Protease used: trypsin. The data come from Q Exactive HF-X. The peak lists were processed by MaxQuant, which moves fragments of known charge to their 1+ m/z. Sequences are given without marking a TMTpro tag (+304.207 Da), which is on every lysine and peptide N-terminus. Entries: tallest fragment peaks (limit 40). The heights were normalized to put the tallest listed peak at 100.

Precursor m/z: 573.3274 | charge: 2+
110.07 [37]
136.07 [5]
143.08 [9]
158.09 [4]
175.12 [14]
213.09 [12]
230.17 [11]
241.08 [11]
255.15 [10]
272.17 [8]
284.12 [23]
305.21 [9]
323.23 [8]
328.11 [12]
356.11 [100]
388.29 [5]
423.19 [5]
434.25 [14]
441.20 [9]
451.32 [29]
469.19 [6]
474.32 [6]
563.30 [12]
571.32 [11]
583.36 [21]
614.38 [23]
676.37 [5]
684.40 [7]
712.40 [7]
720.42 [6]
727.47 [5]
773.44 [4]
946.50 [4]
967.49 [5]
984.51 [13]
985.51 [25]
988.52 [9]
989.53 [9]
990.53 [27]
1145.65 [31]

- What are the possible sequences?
  EEPLTPR (near certain)

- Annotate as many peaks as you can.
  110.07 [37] none
136.07 [5] none
143.08 [9] none
158.09 [4] y1-NH3
175.12 [14] y1
213.09 [12] none
230.17 [11] none
241.08 [11] none
255.15 [10] y2-NH3
272.17 [8] y2
284.12 [23] none
305.21 [9] tag ion
323.23 [8] none
328.11 [12] none
356.11 [100] none
388.29 [5] none
423.19 [5] none
434.25 [14] b1
441.20 [9] none
451.32 [29] none
469.19 [6] none
474.32 [6] none
563.30 [12] b2
571.32 [11] none
583.36 [21] y5
614.38 [23] none
676.37 [5] none
684.40 [7] none
712.40 [7] y6
720.42 [6] none
727.47 [5] none
773.44 [4] b4
946.50 [4] none
967.49 [5] none
984.51 [13] none
985.51 [25] none
988.52 [9] none
989.53 [9] none
990.53 [27] none
1145.65 [31] prec

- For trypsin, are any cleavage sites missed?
  None present.